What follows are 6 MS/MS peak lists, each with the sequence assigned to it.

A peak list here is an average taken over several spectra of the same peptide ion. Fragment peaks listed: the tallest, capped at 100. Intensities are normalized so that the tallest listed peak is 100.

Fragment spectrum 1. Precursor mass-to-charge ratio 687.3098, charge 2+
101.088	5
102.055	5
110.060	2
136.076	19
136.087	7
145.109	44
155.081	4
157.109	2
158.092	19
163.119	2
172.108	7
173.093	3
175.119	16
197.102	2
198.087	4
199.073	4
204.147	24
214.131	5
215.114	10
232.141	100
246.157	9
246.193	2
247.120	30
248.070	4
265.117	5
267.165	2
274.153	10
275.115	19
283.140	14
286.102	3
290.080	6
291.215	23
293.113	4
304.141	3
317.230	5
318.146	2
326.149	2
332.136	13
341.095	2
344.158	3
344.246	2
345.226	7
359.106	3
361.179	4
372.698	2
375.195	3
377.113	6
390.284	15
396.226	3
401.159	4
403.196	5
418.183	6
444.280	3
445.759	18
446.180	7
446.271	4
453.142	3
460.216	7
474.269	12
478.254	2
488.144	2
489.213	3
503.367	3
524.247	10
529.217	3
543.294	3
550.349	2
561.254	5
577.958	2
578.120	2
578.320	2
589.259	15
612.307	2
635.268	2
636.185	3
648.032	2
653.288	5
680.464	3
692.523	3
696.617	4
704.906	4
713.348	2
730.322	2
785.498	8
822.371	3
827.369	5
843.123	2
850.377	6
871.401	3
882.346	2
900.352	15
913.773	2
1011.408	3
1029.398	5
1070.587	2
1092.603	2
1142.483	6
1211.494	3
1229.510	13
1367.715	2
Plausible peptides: {"(+144.10)-SLESC(+57.02)EYEGR": "99%"}
Fragment ions: y1 at 175.12, y3 at 361.18, y4 at 524.25, y5 at 653.29, y7 at 900.35, y8 at 1029.40, b1 at 232.14, b2 at 345.23, b3 at 474.27, b6 at 850.38, b8 at 1142.48, y1-H2O at 157.11, y1-NH3 at 158.09, y2-H2O at 214.13, y2-NH3 at 215.11, y3-NH3 at 344.16, y5-H2O++ at 318.15, y7-H2O at 882.35, b4-H2O at 543.29, a1 at 204.15, a2 at 317.23, a3 at 446.27, a6 at 822.37, internal-ESC(+57.02)-H2O at 359.11, internal-ESC(+57.02) at 377.11, internal-C(+57.02)EY at 453.14, immonium E at 102.06, immonium Y at 136.08, intact tag at 145.11

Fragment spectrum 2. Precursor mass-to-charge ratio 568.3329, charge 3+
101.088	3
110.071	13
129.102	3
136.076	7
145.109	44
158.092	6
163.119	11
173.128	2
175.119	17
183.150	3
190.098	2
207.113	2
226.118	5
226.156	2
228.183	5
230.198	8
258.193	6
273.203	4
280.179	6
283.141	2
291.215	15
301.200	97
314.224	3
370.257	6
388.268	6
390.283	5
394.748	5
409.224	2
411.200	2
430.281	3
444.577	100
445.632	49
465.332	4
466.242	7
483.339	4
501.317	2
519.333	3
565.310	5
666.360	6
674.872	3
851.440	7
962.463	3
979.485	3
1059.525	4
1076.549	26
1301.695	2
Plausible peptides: {"(+144.10)-LPK(+144.10)PQGQTVGSFR": "99%"}
Fragment ions: y1 at 175.12, y3 at 409.22, y4 at 466.24, y5 at 565.31, y6 at 666.36, y8 at 851.44, y9 at 979.49, y10 at 1076.55, y11++ at 674.87, b1 at 258.19, b3++ at 314.22, y1-NH3 at 158.09, y9-NH3 at 962.46, y10-NH3 at 1059.53, a1 at 230.20, internal-PQG at 283.14, internal-PQGQ at 411.20, intact tag at 145.11

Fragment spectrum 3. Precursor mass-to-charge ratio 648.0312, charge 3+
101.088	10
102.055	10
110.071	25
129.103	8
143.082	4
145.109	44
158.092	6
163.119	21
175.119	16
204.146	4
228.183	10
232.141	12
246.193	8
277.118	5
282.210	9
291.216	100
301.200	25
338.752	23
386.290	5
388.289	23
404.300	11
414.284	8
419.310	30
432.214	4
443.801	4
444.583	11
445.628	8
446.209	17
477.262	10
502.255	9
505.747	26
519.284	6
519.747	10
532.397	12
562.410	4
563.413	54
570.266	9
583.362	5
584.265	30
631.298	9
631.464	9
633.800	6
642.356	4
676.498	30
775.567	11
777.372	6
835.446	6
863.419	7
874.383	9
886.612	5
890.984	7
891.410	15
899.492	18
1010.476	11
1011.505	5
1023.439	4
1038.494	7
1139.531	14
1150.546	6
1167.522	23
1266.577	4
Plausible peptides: {"(+144.10)-SMREEGGFEVIK(+144.10)K(+144.10)": "99%"}
Fragment ions: y1 at 291.22, y2 at 563.41, y2++ at 282.21, y3 at 676.50, y3++ at 338.75, y4 at 775.57, y4++ at 388.29, y8++ at 583.36, b1 at 232.14, b3 at 519.28, b5 at 777.37, b7 at 891.41, b7++ at 446.21, b8 at 1038.49, b8++ at 519.75, b9 at 1167.52, b9++ at 584.27, b10 at 1266.58, b10++ at 633.80, y5-H2O++ at 443.80, b3-NH3 at 502.26, b4-NH3 at 631.30, b7-NH3 at 874.38, a1 at 204.15, a7 at 863.42, a8 at 1010.48, a9 at 1139.53, precursor-NH3+++ at 642.36, internal-FE at 277.12, internal-IK(+144.10) at 386.29, immonium E at 102.06, intact tag at 145.11

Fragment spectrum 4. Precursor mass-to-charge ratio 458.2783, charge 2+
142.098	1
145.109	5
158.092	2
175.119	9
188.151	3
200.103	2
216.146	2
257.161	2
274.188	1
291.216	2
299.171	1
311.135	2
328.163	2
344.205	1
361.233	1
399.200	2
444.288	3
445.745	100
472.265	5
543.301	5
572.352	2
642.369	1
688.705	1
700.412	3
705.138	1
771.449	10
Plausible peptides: {"(+144.10)-AQQAVVR": "99%"}
Fragment ions: y1 at 175.12, y2 at 274.19, y5 at 572.35, y6 at 700.41, b1 at 216.15, b2 at 344.21, b3 at 472.27, b4 at 543.30, b5 at 642.37, y1-NH3 at 158.09, y2-NH3 at 257.16, a1 at 188.15, internal-QAV at 299.17, internal-QQA at 328.16, intact tag at 145.11

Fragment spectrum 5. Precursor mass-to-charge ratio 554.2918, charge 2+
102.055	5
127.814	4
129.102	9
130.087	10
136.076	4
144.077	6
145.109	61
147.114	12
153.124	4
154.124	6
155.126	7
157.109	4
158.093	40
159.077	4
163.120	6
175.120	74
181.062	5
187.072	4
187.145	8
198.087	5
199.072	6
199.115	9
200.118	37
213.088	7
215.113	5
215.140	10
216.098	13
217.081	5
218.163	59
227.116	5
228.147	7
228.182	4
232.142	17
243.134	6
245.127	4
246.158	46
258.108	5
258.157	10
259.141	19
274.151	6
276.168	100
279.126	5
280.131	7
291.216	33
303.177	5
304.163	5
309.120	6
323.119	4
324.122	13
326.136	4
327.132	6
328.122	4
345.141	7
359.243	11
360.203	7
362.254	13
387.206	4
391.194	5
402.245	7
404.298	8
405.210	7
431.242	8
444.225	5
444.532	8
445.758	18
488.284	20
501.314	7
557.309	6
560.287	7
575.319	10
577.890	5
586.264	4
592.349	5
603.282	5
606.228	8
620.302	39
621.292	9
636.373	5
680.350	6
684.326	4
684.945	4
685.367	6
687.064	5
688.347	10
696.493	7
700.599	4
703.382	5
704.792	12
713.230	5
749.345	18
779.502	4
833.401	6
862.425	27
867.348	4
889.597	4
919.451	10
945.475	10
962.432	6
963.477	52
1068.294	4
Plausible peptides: {"(+144.10)-TLESQETR": "99%"}
Fragment ions: y1 at 175.12, y2 at 276.17, y3 at 405.21, y5 at 620.30, y6 at 749.35, y7 at 862.43, b1 at 246.16, b2 at 359.24, b3 at 488.28, b4 at 575.32, b5 at 703.38, y1-H2O at 157.11, y1-NH3 at 158.09, y2-H2O at 258.16, y2-NH3 at 259.14, y3-H2O at 387.21, b4-H2O at 557.31, b5-H2O at 685.37, a1 at 218.16, internal-SQ-H2O at 198.09, internal-ES-H2O at 199.07, internal-LE-CO at 215.14, internal-SQ at 216.10, internal-ES at 217.08, internal-LE at 243.13, internal-QE at 258.11, internal-ESQ-H2O at 327.13, internal-ESQ at 345.14, immonium E at 102.06, intact tag at 145.11

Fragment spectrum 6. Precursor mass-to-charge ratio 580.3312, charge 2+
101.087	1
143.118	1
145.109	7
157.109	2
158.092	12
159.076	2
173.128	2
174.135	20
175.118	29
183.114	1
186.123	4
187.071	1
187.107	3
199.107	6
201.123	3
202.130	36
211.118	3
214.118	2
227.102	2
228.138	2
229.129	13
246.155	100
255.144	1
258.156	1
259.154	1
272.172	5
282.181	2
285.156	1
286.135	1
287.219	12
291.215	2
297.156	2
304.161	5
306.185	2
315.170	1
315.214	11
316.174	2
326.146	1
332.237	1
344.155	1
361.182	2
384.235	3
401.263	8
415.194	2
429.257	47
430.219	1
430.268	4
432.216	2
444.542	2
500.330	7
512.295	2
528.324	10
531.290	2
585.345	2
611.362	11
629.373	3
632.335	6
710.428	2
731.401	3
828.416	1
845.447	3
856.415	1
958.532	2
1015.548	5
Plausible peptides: {"(+144.10)-GLNVTVADAR": "99%"}
Fragment ions: y1 at 175.12, y2 at 246.16, y3 at 361.18, y4 at 432.22, y5 at 531.29, y6 at 632.34, y7 at 731.40, y8 at 845.45, y9 at 958.53, b1 at 202.13, b2 at 315.21, b3 at 429.26, b4 at 528.32, b5 at 629.37, y1-H2O at 157.11, y1-NH3 at 158.09, y2-NH3 at 229.13, y3-NH3 at 344.16, y4-NH3 at 415.19, y8-NH3 at 828.42, b5-H2O at 611.36, b6-H2O at 710.43, a1 at 174.14, a2 at 287.22, a3 at 401.26, a4 at 500.33, internal-AD-CO at 159.08, internal-VT-CO at 173.13, internal-VT-H2O at 183.11, internal-NV-CO at 186.12, internal-AD at 187.07, internal-VT at 201.12, internal-NV at 214.12, internal-LN at 228.14, internal-VAD at 286.14, internal-NVT-H2O at 297.16, internal-NVT at 315.17, intact tag at 145.11, b3 isotope at 430.27

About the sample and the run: Sample organism: Arabidopsis thaliana. Fragmentation technique: HCD.